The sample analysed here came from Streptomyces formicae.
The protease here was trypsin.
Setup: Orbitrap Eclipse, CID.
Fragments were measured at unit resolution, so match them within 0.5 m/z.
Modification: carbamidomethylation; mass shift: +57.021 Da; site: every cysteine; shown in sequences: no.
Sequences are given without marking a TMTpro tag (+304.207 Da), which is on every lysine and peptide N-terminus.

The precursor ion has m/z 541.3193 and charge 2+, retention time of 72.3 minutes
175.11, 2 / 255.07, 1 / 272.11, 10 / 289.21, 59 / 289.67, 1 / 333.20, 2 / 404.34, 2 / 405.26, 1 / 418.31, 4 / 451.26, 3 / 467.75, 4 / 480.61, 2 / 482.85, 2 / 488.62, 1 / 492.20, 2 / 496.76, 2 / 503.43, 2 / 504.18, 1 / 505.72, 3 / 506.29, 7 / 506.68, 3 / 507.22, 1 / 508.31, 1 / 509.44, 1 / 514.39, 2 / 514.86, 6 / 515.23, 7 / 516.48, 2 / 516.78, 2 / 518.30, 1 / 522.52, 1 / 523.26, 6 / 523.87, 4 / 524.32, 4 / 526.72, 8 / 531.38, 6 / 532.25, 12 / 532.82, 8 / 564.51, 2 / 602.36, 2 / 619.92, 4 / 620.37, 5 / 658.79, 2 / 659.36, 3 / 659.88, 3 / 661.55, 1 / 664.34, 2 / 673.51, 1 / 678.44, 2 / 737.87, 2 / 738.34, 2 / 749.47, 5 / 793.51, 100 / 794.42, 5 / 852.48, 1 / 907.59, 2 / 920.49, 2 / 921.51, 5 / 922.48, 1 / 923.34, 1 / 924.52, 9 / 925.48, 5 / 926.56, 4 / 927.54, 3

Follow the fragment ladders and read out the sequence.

With a charge of 2+, the precursor at m/z 541.3193 amounts to 1080.624 Da as a neutral molecule.

y ions, from the C-terminus, starting at water plus a proton (19.018):
y1 175.11: +156.09 = R
y 289.21: +114.10 = possibly N, or G + G
y 664.34: +375.13 = residues not identified by this step
Last y -> MH+ (whole peptide): 417.29 = L/I with the terminal +304.21

Beginning at a proton (1.007), read the b ions from the N-terminus:
b1 418.31: +417.30 = L/I with the terminal +304.21
b2 531.38: +113.07 = L/I
b3 678.44: +147.06 = F
b4 793.51: +115.07 = D
b 907.59: +114.08 = possibly N, or G + G
From: last b ion; to: whole peptide (MH+ - H2O); difference: 156.03 = R

These steps get as far as LLFD(114.08 Da)R, leaving the gaps open. Read L as L or I.

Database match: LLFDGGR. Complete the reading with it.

114.08 Da is GG, whose residues add up to 114.043.
Whole peptide: calculated 1080.625 Da, measured 1080.624.

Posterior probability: 95%
Ion assignments: 793.51 b4; 289.21 y3; 532.25 precursor-18(2+); 272.11 y3-17; 531.38 b2; 794.42 b4 iso1; 418.31 b1; 678.44 b3; 175.11 y1; 907.59 b6; 664.34 y6